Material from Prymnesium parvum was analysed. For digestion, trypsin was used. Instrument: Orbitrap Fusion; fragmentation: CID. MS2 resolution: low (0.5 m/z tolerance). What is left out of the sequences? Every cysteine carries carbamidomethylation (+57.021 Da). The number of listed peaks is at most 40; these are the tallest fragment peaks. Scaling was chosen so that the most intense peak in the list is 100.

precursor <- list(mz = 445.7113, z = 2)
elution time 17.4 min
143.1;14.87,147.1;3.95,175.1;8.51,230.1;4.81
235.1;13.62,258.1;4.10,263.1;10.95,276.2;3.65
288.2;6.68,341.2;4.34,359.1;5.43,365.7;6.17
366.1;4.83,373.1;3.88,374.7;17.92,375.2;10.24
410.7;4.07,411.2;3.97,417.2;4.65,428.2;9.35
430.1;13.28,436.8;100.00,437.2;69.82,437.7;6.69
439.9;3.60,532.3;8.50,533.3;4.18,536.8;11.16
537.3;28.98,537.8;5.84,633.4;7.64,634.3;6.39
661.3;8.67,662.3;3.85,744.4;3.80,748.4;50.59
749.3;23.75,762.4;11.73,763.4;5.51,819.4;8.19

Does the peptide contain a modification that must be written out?
None to report.

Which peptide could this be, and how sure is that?
AASEDELR
Confidence in the match: 99%

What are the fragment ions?
y1 175.1
y2 288.2
y3 417.2
y4 532.3
y5 661.3
y6 748.4
y6^2+ 374.7
y7 819.4
b2 143.1
b3 230.1
b4 359.1
b4-H2O 341.2
prec-H2O^2+ 436.8
y5 13C 662.3
y6 13C 749.3

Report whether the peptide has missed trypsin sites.
Zero.

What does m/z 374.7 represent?
The ion y6^2+ accounts for m/z 374.7: the last 6 residues (SEDELR), charge 2+.